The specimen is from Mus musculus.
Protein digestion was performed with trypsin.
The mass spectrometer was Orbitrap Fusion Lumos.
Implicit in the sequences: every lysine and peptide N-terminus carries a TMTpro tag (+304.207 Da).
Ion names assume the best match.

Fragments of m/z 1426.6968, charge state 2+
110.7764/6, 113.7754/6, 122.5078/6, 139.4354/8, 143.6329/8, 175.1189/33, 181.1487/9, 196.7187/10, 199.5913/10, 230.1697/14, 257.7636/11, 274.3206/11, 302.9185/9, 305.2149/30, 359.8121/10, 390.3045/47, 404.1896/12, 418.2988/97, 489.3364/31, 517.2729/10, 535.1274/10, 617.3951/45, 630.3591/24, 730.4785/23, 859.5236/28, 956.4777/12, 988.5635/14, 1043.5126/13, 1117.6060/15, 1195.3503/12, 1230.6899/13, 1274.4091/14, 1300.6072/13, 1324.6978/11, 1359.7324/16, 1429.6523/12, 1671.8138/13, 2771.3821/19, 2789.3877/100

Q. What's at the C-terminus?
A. That is arginine (R).

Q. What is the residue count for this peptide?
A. 21 residues long.

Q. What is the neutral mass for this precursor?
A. Evaluating 2 × (m/z − 1.00728) gives 2851.379 Da.

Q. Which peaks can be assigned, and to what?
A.
175.1189 y1 +R
404.1896 y3 +ND
517.2729 y4 +L
630.3591 y5 +L
418.2988 b1 +I
489.3364 b2 +A
617.3951 b3 +Q
730.4785 b4 +L
859.5236 b5 +E
988.5635 b6 +E
1117.6060 b7 +E
1230.6899 b8 +L
1359.7324 b9 +E
956.4777 y8-CH4SO
1043.5126 y9-CH4SO
1300.6072 y11-CH4SO
1429.6523 y12-CH4SO
390.3045 a1
305.2149 cleaved tag

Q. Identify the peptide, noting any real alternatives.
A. IAQLEEELEEEQSNM(ox)ELLNDR
Chance of being right: 0.99
Close rivals: none found

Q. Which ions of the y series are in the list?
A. y1, y3, y4 and y5.

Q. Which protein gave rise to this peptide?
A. Myosin-10 (Myh10, Q61879), residues 1738 to 1758.

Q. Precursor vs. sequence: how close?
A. A theoretical m/z of 1426.6932 puts the error at +2.5 ppm.

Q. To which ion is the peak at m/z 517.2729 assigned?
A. Identity of m/z 517.2729: y4 - the last 4 residues (LNDR), charge 1+.